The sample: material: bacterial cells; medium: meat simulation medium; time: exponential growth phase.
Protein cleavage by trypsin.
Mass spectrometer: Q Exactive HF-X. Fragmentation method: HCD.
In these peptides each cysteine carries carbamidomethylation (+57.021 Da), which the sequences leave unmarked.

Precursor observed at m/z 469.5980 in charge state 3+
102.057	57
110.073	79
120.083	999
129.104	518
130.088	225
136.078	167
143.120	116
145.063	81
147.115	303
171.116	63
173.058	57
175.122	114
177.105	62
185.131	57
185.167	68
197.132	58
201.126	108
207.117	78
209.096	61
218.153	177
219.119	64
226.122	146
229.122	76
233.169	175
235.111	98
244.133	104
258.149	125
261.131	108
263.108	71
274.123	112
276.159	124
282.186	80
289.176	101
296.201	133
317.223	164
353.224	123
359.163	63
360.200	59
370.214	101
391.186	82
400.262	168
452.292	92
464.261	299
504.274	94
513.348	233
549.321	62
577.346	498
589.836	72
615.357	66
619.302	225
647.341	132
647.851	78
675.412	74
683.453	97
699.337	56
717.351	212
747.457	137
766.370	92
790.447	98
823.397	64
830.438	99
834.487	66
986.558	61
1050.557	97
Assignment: IDKDTSGLLM(ox)VAK, near certain
Molecular formula: C60H107N15O21S
Error: +16.7 ppm
Matched intensity: 45%
Cleavages seen: 10 of 12
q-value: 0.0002
Order taken from the database: I1-D2, D4-T5
Identified fragments: y1-18 129.104; y5 577.346; y1 147.115; y4 464.261; y5-64 513.348; y1-17 130.088; b7 717.351; y2 218.153; y4-64 400.262; y3 317.223; y7 747.457; int. SGL 258.149; a2 201.126; y5(2+) 289.176; b8 830.438; y10 1050.557; y7-64 683.453; b2 229.122; y11(2+) 589.836; y8 834.487; int. DKD 359.163; int. LM(ox)V 360.200; b7-18 699.337